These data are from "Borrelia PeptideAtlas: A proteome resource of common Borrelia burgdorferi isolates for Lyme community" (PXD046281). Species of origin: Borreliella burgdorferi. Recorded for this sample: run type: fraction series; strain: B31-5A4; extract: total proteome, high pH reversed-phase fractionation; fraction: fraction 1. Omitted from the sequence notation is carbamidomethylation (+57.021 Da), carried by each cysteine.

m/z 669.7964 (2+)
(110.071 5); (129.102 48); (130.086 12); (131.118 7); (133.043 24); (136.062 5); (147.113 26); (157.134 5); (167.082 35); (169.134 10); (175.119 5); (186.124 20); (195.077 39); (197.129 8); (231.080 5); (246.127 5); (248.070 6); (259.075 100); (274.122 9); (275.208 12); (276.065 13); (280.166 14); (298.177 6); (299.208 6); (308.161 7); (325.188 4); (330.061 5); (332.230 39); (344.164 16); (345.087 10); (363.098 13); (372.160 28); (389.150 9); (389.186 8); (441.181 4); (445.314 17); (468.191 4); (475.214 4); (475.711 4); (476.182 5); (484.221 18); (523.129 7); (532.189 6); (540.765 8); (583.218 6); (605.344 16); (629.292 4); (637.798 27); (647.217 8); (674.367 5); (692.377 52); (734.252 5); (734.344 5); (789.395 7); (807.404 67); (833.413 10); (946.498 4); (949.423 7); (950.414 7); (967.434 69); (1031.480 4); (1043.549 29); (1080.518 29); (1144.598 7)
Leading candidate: (pyro)-QM(ox)LCDSCLGKK
Assignment confidence: near certain
Error: +0.3 ppm
Explained intensity: 82%
Backbone bonds with an ion: 9 of 10
Precursor neutral mass: 1337.578 Da
Fragment matches:
259.075 b2
967.434 y8
807.404 y7
692.377 y6
129.102 y1-H2O
195.077 b2-CH4SO
332.230 y3
1080.518 y9
372.160 b3
637.798 p-CH4SO++
147.113 y1
133.043 Imm-C(cam)
186.124 GK internal
484.221 y8++
445.314 y4
605.344 y5
344.164 a3
276.065 CD internal
363.098 CDS internal
275.208 y2
130.086 y1-NH3
345.087 CDS-H2O internal
389.150 LCD internal
274.122 LC internal
647.217 b5
540.765 y9++
950.414 y8-NH3
949.423 y8-H2O
789.395 y7-H2O
308.161 b3-CH4SO
523.129 CDSC internal
583.218 b5-CH4SO
248.070 SC internal
532.189 b4
299.208 LGK internal
246.127 LC-CO internal
734.252 b6
231.080 a2
476.182 LCDS internal
674.367 y6-H2O
475.711 y8-NH3++
468.191 b4-CH4SO
475.214 y8-H2O++